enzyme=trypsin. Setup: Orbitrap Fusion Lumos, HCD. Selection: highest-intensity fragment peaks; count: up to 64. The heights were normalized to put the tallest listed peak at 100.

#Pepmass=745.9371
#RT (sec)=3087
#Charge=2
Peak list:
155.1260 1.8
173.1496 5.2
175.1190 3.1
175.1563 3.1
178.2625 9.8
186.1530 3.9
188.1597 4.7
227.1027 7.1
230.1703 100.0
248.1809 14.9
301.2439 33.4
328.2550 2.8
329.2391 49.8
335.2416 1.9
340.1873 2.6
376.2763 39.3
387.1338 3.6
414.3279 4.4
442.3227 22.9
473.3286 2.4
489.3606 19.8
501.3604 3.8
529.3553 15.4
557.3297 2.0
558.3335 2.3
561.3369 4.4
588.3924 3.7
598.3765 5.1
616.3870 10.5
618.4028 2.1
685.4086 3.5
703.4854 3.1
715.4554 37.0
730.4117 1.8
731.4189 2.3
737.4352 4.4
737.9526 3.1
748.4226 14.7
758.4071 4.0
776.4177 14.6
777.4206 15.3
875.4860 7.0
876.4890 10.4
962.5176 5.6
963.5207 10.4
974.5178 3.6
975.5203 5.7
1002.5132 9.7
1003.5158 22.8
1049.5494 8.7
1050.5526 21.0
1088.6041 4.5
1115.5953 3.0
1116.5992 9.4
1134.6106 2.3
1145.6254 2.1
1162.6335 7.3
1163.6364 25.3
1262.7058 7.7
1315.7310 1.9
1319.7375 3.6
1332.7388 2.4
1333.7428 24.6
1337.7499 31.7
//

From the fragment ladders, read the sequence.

Precursor: m/z 745.9371; charge: 2+; neutral mass: 1489.860 Da.

y series, C-terminal end first, starting from the mass of water plus a proton (19.018):
y1 376.2763: +357.2585 = K(+229.16)
y2 489.3606: +113.0843 = L/I
y3 618.4028: +129.0422 = E
y4 715.4554: +97.0526 = P
y5 875.4860: +160.0306 = C(+57.02)
y6 962.5176: +87.0316 = S
y7 1049.5494: +87.0318 = S
y8 1162.6335: +113.0841 = L/I
What is left from the last y ion to MH+: 328.23 = V with the terminal +229.16

b series, read from the N-terminus, beginning at a proton (1.007):
b1 329.2391: +328.2318 = V with the terminal +229.16
b2 442.3227: +113.0836 = L/I
b3 529.3553: +87.0326 = S
b4 616.3870: +87.0317 = S
b5 776.4177: +160.0307 = C(+57.02)
b7 1002.5132: +226.0955 = a gap that may be E + P (this step gives no order)
b8 1115.5953: +113.0821 = L/I
MH+ - H2O - last b ion: 357.26 = K(+229.16)

(tmt)-VLSSC(cam)PEIK(tmt), calculated mass 1489.858 Da, is the peptide that was matched. The steps do not tell L from I, so the letters chosen there are not shown by the ladders.

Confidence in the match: 0.99
Peak assignments:
int(PE)	227.1027
tag ion	230.1703
a1	301.2439
b1	329.2391
int(PEI)	340.1873
y1	376.2763
int(C(cam)PE)	387.1338
a2	414.3279
b2	442.3227
y2	489.3606
a3	501.3604
b3	529.3553
a4	588.3924
b4-H2O	598.3765
b4	616.3870
y3	618.4028
y4	715.4554
a5	748.4226
b5-H2O	758.4071
b5	776.4177
y5	875.4860
y6	962.5176
a7	974.5178
b7	1002.5132
y7	1049.5494
b8	1115.5953
y8	1162.6335